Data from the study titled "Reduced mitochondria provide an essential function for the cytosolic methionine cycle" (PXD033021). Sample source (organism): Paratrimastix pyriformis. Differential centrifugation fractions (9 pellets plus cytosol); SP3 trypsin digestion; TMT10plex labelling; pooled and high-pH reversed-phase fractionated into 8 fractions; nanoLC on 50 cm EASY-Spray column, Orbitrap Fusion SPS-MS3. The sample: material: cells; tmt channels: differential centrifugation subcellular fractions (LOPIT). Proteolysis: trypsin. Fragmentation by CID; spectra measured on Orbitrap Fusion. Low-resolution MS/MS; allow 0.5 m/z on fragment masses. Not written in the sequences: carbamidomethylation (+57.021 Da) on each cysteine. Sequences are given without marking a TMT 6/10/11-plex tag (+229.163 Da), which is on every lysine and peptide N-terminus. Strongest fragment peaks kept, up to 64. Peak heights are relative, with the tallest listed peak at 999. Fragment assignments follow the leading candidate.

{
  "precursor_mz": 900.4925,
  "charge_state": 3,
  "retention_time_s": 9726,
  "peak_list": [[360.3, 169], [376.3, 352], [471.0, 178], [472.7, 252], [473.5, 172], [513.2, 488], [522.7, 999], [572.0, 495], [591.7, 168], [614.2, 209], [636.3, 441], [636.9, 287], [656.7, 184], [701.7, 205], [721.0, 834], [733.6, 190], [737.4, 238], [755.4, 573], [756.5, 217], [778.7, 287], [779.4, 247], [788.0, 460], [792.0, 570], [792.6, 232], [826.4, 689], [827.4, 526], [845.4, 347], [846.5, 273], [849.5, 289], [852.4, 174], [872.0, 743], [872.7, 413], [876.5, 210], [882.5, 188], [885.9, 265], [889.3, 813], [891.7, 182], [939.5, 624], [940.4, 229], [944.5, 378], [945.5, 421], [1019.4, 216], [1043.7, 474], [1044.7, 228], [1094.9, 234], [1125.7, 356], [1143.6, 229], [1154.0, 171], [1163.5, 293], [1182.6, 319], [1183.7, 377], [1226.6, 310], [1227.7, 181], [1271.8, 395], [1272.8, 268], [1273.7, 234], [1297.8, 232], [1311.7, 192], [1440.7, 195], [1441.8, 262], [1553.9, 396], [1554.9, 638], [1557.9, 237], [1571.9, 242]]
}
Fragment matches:
y1 +K 376.3
y2 +H 513.2
y4 +NQ 755.4
y5 +A 826.4
y6 +L 939.5
y7 +W 1125.7
y8 +T 1226.6
y9 +A 1297.8
y11 +EM 1557.9
b7 845.4
b8 +V 944.5
b9 +V 1043.7
b10²⁺ +V 572.0
b11 +E 1271.8
b11²⁺ 636.3
b12²⁺ +M 701.7
b14²⁺ +AT 788.0
b15-H2O²⁺ 872.0
b13²⁺ or y4-H2O 737.4
y4 13C 756.5
y6 13C 940.4
b9 13C 1044.7
y8 13C 1227.7
b11 13C 1272.8
Suggested sequence: DGLTTGAVVVEMATWLANQHK
Chance of being right: 0.99
Other candidates: -
Molecular formula: C114[13C]8H197N29[15N]2O35S
Monoisotopic mass: 2698.4518 Da
Backbone bonds with an ion: 13 of 20
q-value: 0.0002
Protein match: Phosphoglucomutase (PAPYR_2084, A0ABQ8UQT0)
Protein positions: 424-444
Organism: Paratrimastix pyriformis
Measured neutral mass: 2698.456 Da
Order not fixed by the main ion series: D1-A7, N18-Q19